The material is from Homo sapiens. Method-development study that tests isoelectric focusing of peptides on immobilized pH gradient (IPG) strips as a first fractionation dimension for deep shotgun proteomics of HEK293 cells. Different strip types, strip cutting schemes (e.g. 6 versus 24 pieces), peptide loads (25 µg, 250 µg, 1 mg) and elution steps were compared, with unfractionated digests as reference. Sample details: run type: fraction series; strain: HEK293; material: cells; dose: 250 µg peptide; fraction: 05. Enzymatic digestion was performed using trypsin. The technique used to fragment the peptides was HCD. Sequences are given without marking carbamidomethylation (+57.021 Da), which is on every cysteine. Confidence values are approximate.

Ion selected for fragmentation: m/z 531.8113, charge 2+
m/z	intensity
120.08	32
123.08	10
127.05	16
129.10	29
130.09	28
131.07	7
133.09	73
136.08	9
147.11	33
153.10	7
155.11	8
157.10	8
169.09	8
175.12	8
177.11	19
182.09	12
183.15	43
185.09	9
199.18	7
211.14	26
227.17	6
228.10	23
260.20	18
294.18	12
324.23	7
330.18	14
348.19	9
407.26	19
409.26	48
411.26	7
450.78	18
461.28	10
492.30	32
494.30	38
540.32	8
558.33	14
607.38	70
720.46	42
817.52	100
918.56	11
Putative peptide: [Carbamyl]-TTPLLSFLK (confident, 99%)
Modified residues: carbamylation on the N-terminus | Formula: C50H83N11O14 | Precursor mass error: -3.8 ppm | Backbone bonds with an ion: 8 of 8 | Protein: Regulator of nonsense transcripts 3B (UPF3B, Q9BZI7) | Taxon: Homo sapiens | Neutral mass: 1061.608 Da
Assignments: 817.52 (y7); 607.38 (y5); 409.26 (y7++); 183.15 (int PL-CO); 720.46 (y6); 494.30 (y4); 147.11 (y1); 120.08 (imm(F)); 129.10 (y1-H2O); 130.09 (y1-NH3); 211.14 (int PL); 228.10 (b2-H2O); 407.26 (y3); 450.78 (y8-H2O++); 260.20 (y2); 558.33 (int PLLSF); 330.18 (int LSF-H2O); 918.56 (y8); 461.28 (int LLSF); 348.19 (int LSF); 324.23 (int PLL); 199.18 (int LL-CO); 411.26 (int PLLS); 227.17 (int LL)